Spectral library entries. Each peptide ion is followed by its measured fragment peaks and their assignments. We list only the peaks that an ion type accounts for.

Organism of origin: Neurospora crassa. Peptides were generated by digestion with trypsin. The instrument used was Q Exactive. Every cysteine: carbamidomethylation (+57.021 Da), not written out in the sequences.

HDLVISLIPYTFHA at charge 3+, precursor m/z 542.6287
[110.072,100] "imm. H"
[120.081,61] "imm. F"
[136.076,39] "imm. Y"
[173.129,9] "internal IS-CO"
[185.165,12] "internal LV-CO"
[201.124,12] "internal IS"
[209.104,18] "y2-H2O"
[213.160,14] "internal LV"
[227.115,80] "y2"
[229.118,8] "internal DL"
[233.128,27] "b4++"
[253.094,37] "b2"
[261.125,18] "internal PY"
[285.134,21] "internal FH"
[324.180,13] "b6-H2O++"
[344.161,14] "internal PYT-H2O"
[348.165,18] "b3-H2O"
[362.173,18] "internal PYT"
[366.179,37] "b3"
[368.177,21] "y6++"
[374.183,17] "y3"
[386.183,11] "internal TFH"
[437.250,14] "a4"
[465.247,59] "b4"
[475.230,20] "y4"
[578.333,22] "b5"
[638.294,16] "y5"
[646.297,12] "internal PYTFH"
[647.354,63] "b6-H2O"
[665.363,28] "b6"
[735.347,40] "y6"
[760.439,21] "b7-H2O"
[778.450,14] "b7"
ID confidence: 0.99

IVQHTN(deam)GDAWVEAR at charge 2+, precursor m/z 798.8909
[101.072,8] "imm. Q"
[110.072,100] "imm. H"
[112.088,7] "imm. R-NH3"
[158.093,7] "y1-NH3"
[175.119,39] "y1"
[185.166,27] "a2"
[213.160,15] "b2"
[246.156,33] "y2"
[341.219,7] "b3"
[375.198,8] "y3"
[619.778,20] "y11-H2O++"
[683.811,7] "y12-H2O++"
[731.388,38] "y6"
[903.434,30] "y8"
[1018.458,32] "y9"
[1119.514,37] "y10"
[1256.557,16] "y11"
ID confidence: 0.99